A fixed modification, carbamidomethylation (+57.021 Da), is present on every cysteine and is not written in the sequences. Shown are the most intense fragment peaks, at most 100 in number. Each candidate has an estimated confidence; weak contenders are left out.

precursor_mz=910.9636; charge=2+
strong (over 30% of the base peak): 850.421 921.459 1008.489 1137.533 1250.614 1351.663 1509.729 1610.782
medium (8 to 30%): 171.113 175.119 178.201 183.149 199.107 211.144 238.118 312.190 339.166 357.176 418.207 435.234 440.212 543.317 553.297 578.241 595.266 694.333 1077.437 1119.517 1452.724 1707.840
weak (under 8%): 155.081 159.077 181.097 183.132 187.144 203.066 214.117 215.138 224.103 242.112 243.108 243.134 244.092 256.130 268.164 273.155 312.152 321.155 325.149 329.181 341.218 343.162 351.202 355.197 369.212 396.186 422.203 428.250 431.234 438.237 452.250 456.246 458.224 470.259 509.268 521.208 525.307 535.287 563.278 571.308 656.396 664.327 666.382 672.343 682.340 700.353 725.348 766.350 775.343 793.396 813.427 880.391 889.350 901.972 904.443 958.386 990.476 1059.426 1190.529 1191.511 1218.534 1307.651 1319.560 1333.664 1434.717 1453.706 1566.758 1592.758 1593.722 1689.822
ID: LPTGTTLESAGVVCPYR
Conf.: almost certain
Also possible: -
Modified residues: only the fixed ones
Chemical formula: C79H129N21O26S
Share of listed intensity explained: 79%
Bond coverage: 15 of 16
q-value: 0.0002
Order not fixed by the main ion series: P15-Y16
Assigned peaks: 159.08 -> internal TG; 171.11 -> internal PT-CO; 175.12 -> y1; 181.10 -> internal PT-H2O; 183.15 -> a2; 187.14 -> internal TL-CO; 199.11 -> internal PT; 211.14 -> b2; 215.14 -> internal TL; 238.12 -> internal PTG-H2O; 243.13 -> internal LE; 256.13 -> internal PTG; 312.19 -> b3; 321.16 -> y2-NH3; 341.22 -> a4; 351.20 -> b4-H2O; 357.18 -> internal PTGT; 369.21 -> b4; 418.21 -> y3-NH3; 435.23 -> y3; 452.25 -> b5-H2O; 458.22 -> internal PTGTT; 470.26 -> b5; 553.30 -> b6-H2O; 571.31 -> b6; 578.24 -> y4-NH3; 595.27 -> y4; 666.38 -> b7-H2O; 694.33 -> y5; 793.40 -> y6; 813.43 -> b8; 850.42 -> y7; 921.46 -> y8; 990.48 -> y9-H2O; 1008.49 -> y9; 1119.52 -> y10-H2O; 1137.53 -> y10; 1250.61 -> y11; 1333.66 -> y12-H2O; 1351.66 -> y12; 1452.72 -> y13; 1509.73 -> y14; 1592.76 -> y15-H2O; 1610.78 -> y15; 1689.82 -> y16-H2O; 1707.84 -> y16

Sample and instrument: The enzyme used for digestion was trypsin. Acquisition was done on Orbitrap Fusion Lumos.